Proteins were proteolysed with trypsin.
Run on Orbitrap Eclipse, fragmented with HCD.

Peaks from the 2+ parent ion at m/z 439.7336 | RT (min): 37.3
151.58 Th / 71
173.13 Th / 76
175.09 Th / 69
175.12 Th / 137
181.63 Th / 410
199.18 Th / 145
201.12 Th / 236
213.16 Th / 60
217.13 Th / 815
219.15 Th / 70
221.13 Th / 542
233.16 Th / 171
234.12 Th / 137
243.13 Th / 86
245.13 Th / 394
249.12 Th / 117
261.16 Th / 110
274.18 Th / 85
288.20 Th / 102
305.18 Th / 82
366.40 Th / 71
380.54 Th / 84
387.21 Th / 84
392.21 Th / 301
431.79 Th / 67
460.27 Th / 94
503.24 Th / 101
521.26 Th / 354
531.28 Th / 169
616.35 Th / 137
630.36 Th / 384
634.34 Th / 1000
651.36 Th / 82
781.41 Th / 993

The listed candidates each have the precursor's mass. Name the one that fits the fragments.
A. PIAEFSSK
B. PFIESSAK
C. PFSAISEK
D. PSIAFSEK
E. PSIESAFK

Choice B, PFIESSAK. Matched ions (b and y): 1 for A, 6 for B, 3 for C, 1 for D and 1 for E.

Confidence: 0.99
Peak assignments: y3+ = 305.18, y4+ = 392.21, y5+ = 521.26, y6+ = 634.34, y7+ = 781.41, b2+ = 245.13, y2-NH3+ = 201.12, y5-H2O+ = 503.24, a2+ = 217.13, FI-CO internal = 233.16, IE internal = 243.13, FI internal = 261.16